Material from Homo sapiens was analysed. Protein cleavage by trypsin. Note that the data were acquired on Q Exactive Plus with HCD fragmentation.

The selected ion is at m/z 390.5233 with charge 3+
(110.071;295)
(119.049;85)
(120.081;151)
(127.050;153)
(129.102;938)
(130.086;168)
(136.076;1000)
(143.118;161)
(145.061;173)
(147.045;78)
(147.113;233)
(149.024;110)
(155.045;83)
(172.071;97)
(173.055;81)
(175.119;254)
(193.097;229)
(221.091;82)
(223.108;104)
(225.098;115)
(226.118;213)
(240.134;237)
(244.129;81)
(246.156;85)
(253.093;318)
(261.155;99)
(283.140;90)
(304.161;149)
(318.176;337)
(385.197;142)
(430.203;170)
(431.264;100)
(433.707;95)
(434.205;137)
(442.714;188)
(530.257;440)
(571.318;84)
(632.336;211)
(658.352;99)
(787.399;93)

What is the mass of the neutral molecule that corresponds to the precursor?
1168.548 Da [(m/z − 1.00728) × 3].

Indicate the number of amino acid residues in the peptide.
It has 11 residues.

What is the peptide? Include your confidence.
DGIDHSNIGNK 99%

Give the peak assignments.
y1 = 147.113; y2 = 261.155; y3 = 318.176; y4 = 431.264; y6 = 632.336; y7^2 = 385.197; y8^2 = 442.714; b2 = 173.055; y1-H2O = 129.102; y1-NH3 = 130.086; y2-NH3 = 244.129; y8-H2O^2 = 433.707; y8-NH3^2 = 434.205; b2-H2O = 155.045; a2 = 145.061; imm H = 110.071

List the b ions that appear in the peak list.
b2.

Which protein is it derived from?
RNA-binding protein 5 (RBM5, P52756), residues 739 to 749.

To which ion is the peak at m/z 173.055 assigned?
The peak at m/z 173.055 belongs to b2, i.e. the first 2 residues (DG), charge 1+.

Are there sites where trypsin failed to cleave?
No missed sites.